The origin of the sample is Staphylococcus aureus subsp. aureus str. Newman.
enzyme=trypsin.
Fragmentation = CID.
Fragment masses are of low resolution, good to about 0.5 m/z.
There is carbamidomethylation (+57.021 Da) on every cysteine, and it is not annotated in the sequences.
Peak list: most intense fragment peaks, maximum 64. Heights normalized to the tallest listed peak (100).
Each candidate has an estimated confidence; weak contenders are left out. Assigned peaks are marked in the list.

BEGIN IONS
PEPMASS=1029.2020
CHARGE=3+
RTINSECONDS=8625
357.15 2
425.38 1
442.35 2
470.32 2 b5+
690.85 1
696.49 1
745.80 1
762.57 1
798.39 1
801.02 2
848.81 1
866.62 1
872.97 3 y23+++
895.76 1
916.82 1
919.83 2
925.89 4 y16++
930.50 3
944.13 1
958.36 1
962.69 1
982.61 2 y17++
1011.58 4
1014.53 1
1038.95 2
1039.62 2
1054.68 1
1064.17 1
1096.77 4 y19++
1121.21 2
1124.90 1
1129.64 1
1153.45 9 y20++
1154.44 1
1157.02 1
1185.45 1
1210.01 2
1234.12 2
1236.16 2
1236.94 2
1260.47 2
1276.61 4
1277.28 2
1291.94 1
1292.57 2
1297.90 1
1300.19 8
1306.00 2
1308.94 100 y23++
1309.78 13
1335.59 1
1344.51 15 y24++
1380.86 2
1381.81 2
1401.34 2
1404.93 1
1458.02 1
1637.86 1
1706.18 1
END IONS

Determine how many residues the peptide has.
28 residues.

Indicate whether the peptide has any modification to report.
Yes, the peptide has oxidation on M20 and a heavy SILAC label on K27.

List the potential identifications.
{"LGDLAPTLLDLLNVEQPEDM(ox)TGESLIK(+8)H": 0.95}